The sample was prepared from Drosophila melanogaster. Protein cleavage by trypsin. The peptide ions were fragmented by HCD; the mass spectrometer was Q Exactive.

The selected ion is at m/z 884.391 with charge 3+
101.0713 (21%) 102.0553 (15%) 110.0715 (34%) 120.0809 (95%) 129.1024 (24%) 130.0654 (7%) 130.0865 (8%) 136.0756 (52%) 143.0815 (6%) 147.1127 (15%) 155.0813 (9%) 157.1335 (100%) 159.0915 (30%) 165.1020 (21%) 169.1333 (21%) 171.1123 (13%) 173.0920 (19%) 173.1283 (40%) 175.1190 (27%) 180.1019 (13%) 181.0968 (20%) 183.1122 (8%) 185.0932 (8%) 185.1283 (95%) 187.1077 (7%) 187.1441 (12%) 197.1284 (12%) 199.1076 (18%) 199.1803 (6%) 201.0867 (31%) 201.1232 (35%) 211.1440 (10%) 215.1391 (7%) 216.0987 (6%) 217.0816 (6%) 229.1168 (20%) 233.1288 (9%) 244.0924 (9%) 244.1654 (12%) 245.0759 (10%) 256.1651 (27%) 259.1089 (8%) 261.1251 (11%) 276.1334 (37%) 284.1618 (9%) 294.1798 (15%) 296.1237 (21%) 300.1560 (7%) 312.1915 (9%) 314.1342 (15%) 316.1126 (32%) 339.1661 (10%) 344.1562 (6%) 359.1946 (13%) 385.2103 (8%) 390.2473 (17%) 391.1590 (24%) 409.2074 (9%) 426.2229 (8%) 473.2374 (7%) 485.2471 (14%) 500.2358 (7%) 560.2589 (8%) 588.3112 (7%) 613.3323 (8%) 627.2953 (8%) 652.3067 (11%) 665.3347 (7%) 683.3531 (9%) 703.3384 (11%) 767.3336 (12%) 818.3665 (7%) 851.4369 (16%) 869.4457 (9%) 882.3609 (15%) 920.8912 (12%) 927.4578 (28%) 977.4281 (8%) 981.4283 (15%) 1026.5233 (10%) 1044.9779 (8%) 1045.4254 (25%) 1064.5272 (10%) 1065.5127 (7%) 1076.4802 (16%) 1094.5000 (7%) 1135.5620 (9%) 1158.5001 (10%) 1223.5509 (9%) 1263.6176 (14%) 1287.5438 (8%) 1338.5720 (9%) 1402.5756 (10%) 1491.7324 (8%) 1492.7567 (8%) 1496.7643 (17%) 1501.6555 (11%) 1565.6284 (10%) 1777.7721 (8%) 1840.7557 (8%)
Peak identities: 101.0713 immonium Q; 102.0553 immonium E; 120.0809 immonium F; 136.0756 immonium Y; 157.1335 a2; 175.1190 y1; 185.1283 b2; 256.1651 b3; 294.1798 int. PTI-H2O; 296.1237 int. DPT-H2O; 312.1915 int. PTI; 314.1342 int. DPT; 316.1126 int. AED; 385.2103 b4; 390.2473 y3; 500.2358 b5; 588.3112 y5-CH4SO; 652.3067 y5; 703.3384 y6-CH4SO; 767.3336 y6; 818.3665 y7-CH4SO; 882.3609 y7; 920.8912 y14^2+; 977.4281 y15^2+; 981.4283 y8-CH4SO; 1045.4254 y8; 1076.4802 y17^2+; 1158.5001 y9; 1223.5509 y10-CH4SO; 1287.5438 y10; 1338.5720 y11-CH4SO; 1402.5756 y11; 1565.6284 y12; 1840.7557 y14
Shortlist:
#1 ALAEDPTIFQYDELYDDM[+15.9949]DSKR: 0.90
Modifications: oxidation on M18; Elemental formula: C115H171N27O43S; Matched intensity: 46%; Bonds covered: 16 of 21; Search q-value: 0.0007; Order not fixed by the main ion series: A1-L2, P6-T7, F9-Q10, M18-D19, S20-K21